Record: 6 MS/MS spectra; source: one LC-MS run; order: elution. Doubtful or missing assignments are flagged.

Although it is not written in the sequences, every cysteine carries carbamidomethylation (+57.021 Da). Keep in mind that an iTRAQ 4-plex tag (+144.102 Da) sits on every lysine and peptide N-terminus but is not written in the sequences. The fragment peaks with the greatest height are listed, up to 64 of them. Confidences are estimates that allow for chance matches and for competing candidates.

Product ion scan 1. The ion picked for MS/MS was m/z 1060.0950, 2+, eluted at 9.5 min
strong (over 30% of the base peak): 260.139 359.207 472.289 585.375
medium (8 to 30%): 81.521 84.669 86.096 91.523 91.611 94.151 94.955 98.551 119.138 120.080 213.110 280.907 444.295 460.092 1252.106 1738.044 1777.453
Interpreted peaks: 86.096 is imm. L/I, 260.139 is b1, 359.207 is b2, 444.295 is a3, 472.289 is b3, 585.375 is b4
Assignment: DVLIVEDIIDSGNTLSK (confidence 90%)
Explained intensity: 61% | Backbone bonds with an ion: 4 of 16

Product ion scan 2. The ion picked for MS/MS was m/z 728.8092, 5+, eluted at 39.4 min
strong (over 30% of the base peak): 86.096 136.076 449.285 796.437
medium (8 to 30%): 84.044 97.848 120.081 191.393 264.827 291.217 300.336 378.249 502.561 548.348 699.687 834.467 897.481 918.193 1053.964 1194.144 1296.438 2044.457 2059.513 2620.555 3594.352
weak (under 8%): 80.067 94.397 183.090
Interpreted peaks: 84.044 is imm. E-H2O, 86.096 is imm. L/I, 136.076 is imm. Y, 291.217 is y1, 378.249 is y2, 449.285 is y3, 548.348 is y4, 796.437 is y15++, 1194.144 is b22++
Assignment: LAPAEDVRGALALVERNEAPLGIVYGSDAVASK (confidence 60%); something unlisted (confidence 40%)

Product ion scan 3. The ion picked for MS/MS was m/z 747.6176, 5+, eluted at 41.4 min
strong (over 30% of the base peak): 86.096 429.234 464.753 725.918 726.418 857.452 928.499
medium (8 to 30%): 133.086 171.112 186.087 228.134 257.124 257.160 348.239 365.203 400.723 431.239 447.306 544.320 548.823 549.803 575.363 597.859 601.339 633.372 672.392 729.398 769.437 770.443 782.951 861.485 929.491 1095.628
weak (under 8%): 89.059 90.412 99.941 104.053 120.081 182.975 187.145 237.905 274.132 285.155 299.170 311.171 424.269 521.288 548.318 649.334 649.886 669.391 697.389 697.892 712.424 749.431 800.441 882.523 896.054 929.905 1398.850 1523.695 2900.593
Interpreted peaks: 86.096 is imm. L/I, 171.112 is IG internal, 186.087 is GAG internal, 228.134 is QV internal, 257.124 is GAGA internal, 285.155 is QVG internal, 299.170 is IGAG internal, 348.239 is y2, 429.234 is VLTD internal, 431.239 is b3, 447.306 is y3, 544.320 is b4, 548.318 is y10++, 575.363 is y4, 597.859 is y11++, 601.339 is b5, 633.372 is y12++, 672.392 is b6, 712.424 is y5, 725.918 is y15++, 726.418 is y15++ 13C, 729.398 is b7, 769.437 is y6, 800.441 is b8, 857.452 is b9, 861.485 is y18++, 882.523 is y7, 928.499 is b10, 1095.628 is y10
Assignment: NTAIGAGAGALGGAVLTDGSTLGTLGGAAVGGVIGHQVGK (confidence 90%)
Explained intensity: 67% | Backbone bonds with an ion: 19 of 39

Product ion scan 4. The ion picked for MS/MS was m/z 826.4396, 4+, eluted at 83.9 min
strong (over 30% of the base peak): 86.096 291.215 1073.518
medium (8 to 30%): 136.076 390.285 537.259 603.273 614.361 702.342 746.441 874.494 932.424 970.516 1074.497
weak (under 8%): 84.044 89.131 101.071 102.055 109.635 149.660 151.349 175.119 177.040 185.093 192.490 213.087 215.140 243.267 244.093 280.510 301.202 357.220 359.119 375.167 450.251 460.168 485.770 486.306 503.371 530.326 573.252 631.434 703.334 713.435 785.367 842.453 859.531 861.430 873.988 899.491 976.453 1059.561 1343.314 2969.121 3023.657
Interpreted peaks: 84.044 is imm. E-H2O, 86.096 is imm. L/I, 101.071 is imm. Q, 102.055 is imm. E, 136.076 is imm. Y, 175.119 is y1, 185.093 is PD-CO internal, 213.087 is PD internal, 244.093 is DQ internal, 486.306 is b3, 530.326 is y4, 537.259 is y9++, 614.361 is b4, 713.435 is b5, 861.430 is y7, 873.988 is b13++, 874.494 is b13++ 13C, 899.491 is b7, 970.516 is b8, 976.453 is y8, 1073.518 is y9
Assignment: LIDQVEGALYEVKPDASIPDDDTELLR (confidence 90%)
Explained intensity: 52% | Backbone bonds with an ion: 11 of 26

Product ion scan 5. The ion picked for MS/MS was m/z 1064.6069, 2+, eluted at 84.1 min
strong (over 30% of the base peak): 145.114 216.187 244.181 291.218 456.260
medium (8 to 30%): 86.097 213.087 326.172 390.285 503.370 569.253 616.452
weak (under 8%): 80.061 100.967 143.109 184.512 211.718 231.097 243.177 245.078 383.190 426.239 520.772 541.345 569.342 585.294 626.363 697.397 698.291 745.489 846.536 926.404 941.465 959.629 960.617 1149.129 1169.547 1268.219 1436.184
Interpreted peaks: 86.097 is imm. L/I, 213.087 is PD internal, 216.187 is a1, 231.097 is TE internal, 244.181 is b1, 245.078 is DE internal, 291.218 is y1, 326.172 is PDI internal, 383.190 is PDIG internal, 390.285 is y2, 456.260 is b3, 503.370 is y3, 541.345 is a4, 569.342 is b4, 616.452 is y4, 626.363 is b5, 697.397 is b6, 745.489 is y5, 846.536 is y6, 941.465 is b8, 959.629 is y7
Assignment: VPDIGADEVEITEILVK (confidence 99%)
Explained intensity: 70% | Backbone bonds with an ion: 13 of 16

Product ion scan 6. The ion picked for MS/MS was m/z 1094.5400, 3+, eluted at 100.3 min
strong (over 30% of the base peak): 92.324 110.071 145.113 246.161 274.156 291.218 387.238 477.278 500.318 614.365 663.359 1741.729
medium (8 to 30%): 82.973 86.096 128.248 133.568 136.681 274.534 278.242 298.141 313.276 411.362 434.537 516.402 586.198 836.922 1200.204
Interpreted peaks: 86.096 is imm. L/I, 110.071 is imm. H, 246.161 is a1, 274.156 is b1, 291.218 is y1, 387.238 is b2, 477.278 is y3, 500.318 is b3, 614.365 is b4, 663.359 is y4
Assignment: ELLNFTLLSDEDHQVCEQFGVWGEK (confidence 90%)
Explained intensity: 54% | Backbone bonds with an ion: 7 of 24

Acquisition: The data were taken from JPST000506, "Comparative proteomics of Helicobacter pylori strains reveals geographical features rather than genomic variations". Sample details: organism: Helicobacter pylori. Digestion enzyme: trypsin.